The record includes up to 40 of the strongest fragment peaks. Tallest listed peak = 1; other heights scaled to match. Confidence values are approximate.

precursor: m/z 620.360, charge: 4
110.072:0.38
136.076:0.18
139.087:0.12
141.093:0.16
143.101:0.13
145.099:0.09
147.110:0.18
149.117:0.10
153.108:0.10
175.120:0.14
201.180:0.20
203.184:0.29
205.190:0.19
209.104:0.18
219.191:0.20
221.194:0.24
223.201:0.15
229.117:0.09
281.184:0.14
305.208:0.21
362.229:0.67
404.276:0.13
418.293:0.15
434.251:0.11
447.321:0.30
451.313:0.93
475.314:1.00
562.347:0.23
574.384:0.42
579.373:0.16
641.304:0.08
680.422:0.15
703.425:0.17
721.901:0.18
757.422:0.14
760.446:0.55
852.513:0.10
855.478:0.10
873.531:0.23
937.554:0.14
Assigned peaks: b2 475.314, y1 451.313, b1 362.229, b5 760.446, b3 574.384, Imm-H 110.072, a2 447.321, b6 873.531, y2-NH3 562.347, int(HA) 209.104, b11^2 721.901, b4 703.425, y2 579.373, y3 680.422, b12^2 757.422, y5 852.513, b14-H2O^2 855.478, int(VE) 229.117
Candidate sequences:
* (+304.21)-GIVEGLMTTVHAITATQK(+304.21) (high, 99%)
Modified residues: an iTRAQ 8-plex tag on the N-terminus and an iTRAQ 8-plex tag on K18; Molecular formula: C95[13C]14H188N28[15N]2O32S; Calculated mass: 2477.4137 Da; Bond coverage: 12 of 17; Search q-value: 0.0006; Peptide ends: one end was not made by the enzyme; Order not shown by the fragments: M7-H11, T14-A15

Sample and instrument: The biological material was derived from Sus scrofa domesticus. Experimental condition: run type: fraction series; strain: Duroc x Landrace x Large White crossbred; material: longissimus dorsi skeletal muscle; multiplexed diets: control (1.31% lysine), lysine deficiency (0.83% lysine), lysine rescue, pooled reference; fraction: 14. Digestion: trypsin. Instrument = Orbitrap Fusion; fragmentation = HCD.